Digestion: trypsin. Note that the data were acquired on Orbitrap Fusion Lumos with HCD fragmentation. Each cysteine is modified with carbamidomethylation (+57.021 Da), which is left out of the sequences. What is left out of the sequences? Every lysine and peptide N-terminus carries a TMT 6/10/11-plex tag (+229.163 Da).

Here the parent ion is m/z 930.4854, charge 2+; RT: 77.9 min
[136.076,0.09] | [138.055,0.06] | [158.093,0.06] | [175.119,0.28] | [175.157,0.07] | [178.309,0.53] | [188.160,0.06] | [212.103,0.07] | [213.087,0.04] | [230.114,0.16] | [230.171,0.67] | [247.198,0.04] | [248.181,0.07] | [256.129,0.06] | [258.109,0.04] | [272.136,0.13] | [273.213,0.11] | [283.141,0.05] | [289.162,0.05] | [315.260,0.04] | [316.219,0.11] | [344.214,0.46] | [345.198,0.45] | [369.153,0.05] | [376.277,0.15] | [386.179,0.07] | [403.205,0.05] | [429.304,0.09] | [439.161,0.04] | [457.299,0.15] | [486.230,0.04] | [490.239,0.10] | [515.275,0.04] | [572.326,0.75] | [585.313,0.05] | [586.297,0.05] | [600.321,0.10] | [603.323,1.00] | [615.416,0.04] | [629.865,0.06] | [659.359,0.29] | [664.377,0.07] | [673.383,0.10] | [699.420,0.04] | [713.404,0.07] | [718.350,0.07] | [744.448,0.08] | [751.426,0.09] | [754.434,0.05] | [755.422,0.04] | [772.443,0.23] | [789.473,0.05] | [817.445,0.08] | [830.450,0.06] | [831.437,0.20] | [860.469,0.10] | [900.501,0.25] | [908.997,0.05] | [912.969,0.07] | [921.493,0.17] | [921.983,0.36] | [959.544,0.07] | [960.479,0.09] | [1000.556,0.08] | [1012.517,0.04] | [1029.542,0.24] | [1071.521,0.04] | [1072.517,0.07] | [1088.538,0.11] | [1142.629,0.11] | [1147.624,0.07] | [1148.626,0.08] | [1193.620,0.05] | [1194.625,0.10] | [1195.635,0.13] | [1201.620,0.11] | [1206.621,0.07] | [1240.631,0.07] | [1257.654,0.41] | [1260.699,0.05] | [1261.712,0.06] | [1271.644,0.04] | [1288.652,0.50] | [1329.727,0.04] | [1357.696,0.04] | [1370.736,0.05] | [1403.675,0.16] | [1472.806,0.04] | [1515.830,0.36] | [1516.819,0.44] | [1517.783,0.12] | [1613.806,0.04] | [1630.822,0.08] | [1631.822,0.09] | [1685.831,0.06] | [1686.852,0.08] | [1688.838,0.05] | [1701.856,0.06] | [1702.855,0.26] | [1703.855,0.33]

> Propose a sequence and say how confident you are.
NLDSLQELDLSNNR
Probability: 0.99

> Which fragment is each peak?
158.093 [y1-NH3] | 175.119 [y1] | 230.114 [int QE-CO] | 230.171 [whole tag] | 258.109 [int QE] | 272.136 [y2-NH3] | 289.162 [y2] | 316.219 [a1] | 344.214 [b1] | 386.179 [y3-NH3] | 403.205 [y3] | 429.304 [a2] | 457.299 [b2] | 490.239 [y4] | 572.326 [b3] | 585.313 [y5-H2O] | 586.297 [y5-NH3] | 603.323 [y5] | 659.359 [b4] | 718.350 [y6] | 744.448 [a5] | 754.434 [b5-H2O] | 755.422 [b5-NH3] | 772.443 [b5] | 831.437 [y7] | 900.501 [b6] | 921.493 [precursor-H2O(2+)] | 921.983 [precursor-NH3(2+)] | 960.479 [y8] | 1012.517 [b7-NH3] | 1029.542 [b7] | 1088.538 [y9] | 1142.629 [b8] | 1201.620 [y10] | 1240.631 [b9-NH3] | 1257.654 [b9] | 1288.652 [y11] | 1370.736 [b10] | 1403.675 [y12]

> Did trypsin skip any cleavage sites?
Missed cleavages: none.

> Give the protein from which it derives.
Cell wall hydroxyproline-rich glycoprotein (At2g19780, A0A654EUA1), residues 155 to 168 (other genes whose proteins hold it: 2).

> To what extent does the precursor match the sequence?
m/z calculated: 930.4867. Resulting error: -1.4 ppm.

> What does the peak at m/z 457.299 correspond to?
The ion at m/z 457.299 is b2, corresponding to the first 2 residues (NL), charge 1+.